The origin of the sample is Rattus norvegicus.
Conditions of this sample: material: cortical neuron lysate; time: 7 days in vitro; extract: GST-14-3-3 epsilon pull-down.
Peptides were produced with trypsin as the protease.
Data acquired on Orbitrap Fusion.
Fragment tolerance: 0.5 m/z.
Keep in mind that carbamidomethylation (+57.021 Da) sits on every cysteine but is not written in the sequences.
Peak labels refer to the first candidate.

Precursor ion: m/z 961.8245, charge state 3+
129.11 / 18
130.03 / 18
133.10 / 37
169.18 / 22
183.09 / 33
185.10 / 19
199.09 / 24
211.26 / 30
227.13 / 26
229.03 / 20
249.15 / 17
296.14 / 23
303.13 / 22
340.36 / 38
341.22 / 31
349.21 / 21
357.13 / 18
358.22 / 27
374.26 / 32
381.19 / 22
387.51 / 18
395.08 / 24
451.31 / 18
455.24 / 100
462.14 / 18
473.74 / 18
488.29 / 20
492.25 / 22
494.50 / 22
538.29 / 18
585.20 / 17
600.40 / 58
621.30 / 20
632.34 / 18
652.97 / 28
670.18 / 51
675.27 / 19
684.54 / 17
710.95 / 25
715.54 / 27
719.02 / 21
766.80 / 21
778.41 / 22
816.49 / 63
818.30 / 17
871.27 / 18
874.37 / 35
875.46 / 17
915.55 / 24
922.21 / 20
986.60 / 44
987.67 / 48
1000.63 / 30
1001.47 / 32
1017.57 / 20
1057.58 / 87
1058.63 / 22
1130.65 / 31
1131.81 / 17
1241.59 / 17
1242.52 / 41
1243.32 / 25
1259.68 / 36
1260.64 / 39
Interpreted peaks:
303.13  y2 +QR
374.26  y3 +A
600.40  y5 +IL
715.54  y6 +D
816.49  y7 +T
915.55  y8 +V
986.60  y9 +A
1057.58  y10 +A
871.27  y23^3
473.74  b8^2
1017.57  b9 +A
1130.65  b10 +I
1259.68  b11 +E
169.18  b2-NH3
1241.59  b11-H2O
358.22  a4 or y6^2
1058.63  y10 M+1
1131.81  b10 M+1
Best candidate: QGSLYHEMAIEPLEDIAAVTDILAQR
Match probability: 0.90
Theoretical neutral mass: 2882.4484 Da
Error: +1.1 ppm
Cleavages seen: 13 of 25
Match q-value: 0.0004
Protein match: Rhotekin (Rtkn, Q6V7V2)
Location: 433-458
Taxon: Rattus norvegicus
Measured neutral mass: 2882.452 Da